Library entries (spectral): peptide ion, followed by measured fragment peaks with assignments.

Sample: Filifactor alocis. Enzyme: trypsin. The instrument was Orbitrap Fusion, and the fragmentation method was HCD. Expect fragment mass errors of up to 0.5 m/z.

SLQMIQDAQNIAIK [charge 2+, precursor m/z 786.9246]
'147.2' '244' y1
'173.1' '369' a2
'187.1' '603'
'201.0' '232' b2
'215.1' '699'
'329.1' '822' b3
'330.2' '196'
'331.0' '261' y3
'355.1' '213'
'373.2' '258'
'376.1' '217'
'383.2' '197'
'460.1' '361' b4
'476.9' '269'
'486.1' '286'
'548.3' '179' y10-H2O 2+
'558.4' '193' y5
'567.4' '213'
'619.3' '456'
'653.1' '229'
'677.9' '247' y12-H2O 2+
'686.4' '253' y6
'747.3' '261'
'860.4' '495'
'872.4' '421' y8
'873.4' '233' y8 isotope
'983.5' '226' y9-NH3
'988.5' '384'
'989.4' '259'
'1000.5' '999' y9
'1001.5' '375' y9 isotope
'1101.5' '523'
'1102.5' '342'
'1113.5' '497' y10
'1114.7' '241'
'1172.4' '225'
'1244.6' '307' y11
'1245.7' '178' y11 isotope
'1259.5' '485'
'1260.5' '297'
Certainty: almost certain

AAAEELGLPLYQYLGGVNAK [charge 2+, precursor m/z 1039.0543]
'201.1' '42' y2-NH3
'300.1' '55'
'330.2' '72'
'343.2' '59' b4
'401.2' '47'
'466.2' '52'
'472.1' '104' b5
'513.1' '63'
'514.2' '62'
'540.2' '44'
'545.3' '93' y6
'571.3' '72'
'585.2' '65' b6
'597.3' '48'
'626.3' '64'
'642.3' '158' b7
'643.2' '56' b7 isotope
'653.5' '55'
'658.3' '60' y7
'684.4' '42'
'710.3' '72'
'727.3' '59' a8
'737.4' '49' b8-H2O
'755.4' '87' b8
'756.4' '41' b8 isotope
'821.3' '121' y8
'892.4' '47'
'949.5' '79' y9
'991.5' '63'
'1112.4' '72' y10
'1113.5' '96'
'1322.6' '999' y12
'1323.6' '573' y12 isotope
'1324.5' '50'
'1435.7' '81' y13
'1436.6' '40' y13 isotope
'1492.7' '217' y14
'1493.7' '212' y14 isotope
'1605.7' '63' y15
'1606.8' '55' y15 isotope
Certainty: almost certain

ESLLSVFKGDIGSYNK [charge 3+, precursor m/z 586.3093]
'147.1' '27' y1
'199.1' '32' b2-H2O
'261.1' '27' y2
'276.0' '29'
'312.1' '30' b3-H2O
'491.4' '46' y9 2+
'564.7' '88' y10 2+
'565.4' '52'
'568.3' '51' y5
'569.5' '40'
'580.7' '31'
'614.1' '48'
'628.7' '26'
'634.3' '40'
'640.9' '30'
'642.0' '37'
'648.9' '28' y12-H2O 2+
'657.9' '231' y12 2+
'658.8' '32'
'660.5' '34'
'671.1' '26'
'675.1' '42'
'677.3' '149'
'678.1' '47'
'681.4' '33' y6
'702.6' '26'
'705.8' '36'
'714.6' '84' y13 2+
'721.3' '27'
'767.8' '29'
'770.8' '30' y14 2+
'797.6' '999'
'798.2' '726'
'811.9' '93'
'851.9' '30'
'853.3' '149' y8
'854.4' '46' y8 isotope
'981.4' '44' y9
'1058.4' '30'
'1128.5' '41' y10
Certainty: almost certain

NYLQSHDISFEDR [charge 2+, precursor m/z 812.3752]
'171.2' '379'
'175.1' '328' y1
'199.1' '217'
'250.1' '807' a2
'278.2' '766' b2
'279.2' '164'
'290.2' '202' y2
'391.2' '510' b3
'566.1' '228' y4
'608.5' '578'
'609.3' '201'
'653.1' '405' y5
'655.9' '165'
'673.7' '540' y11 2+
'674.5' '237'
'730.7' '182'
'755.4' '210' y12 2+
'766.3' '333' y6
'775.2' '179'
'803.5' '486' parent-H2O 2+
'804.4' '287'
'858.3' '195' b7
'881.3' '578' y7
'945.4' '190'
'1018.4' '532' y8
'1019.5' '301' y8 isotope
'1036.6' '231'
'1037.5' '227'
'1044.7' '240'
'1045.5' '166'
'1105.3' '999' y9
'1106.3' '529' y9 isotope
'1109.6' '241'
'1118.1' '500'
'1119.2' '354'
'1216.2' '259'
'1217.5' '180'
'1233.4' '566' y10
'1234.4' '362' y10 isotope
'1346.5' '319' y11
Certainty: almost certain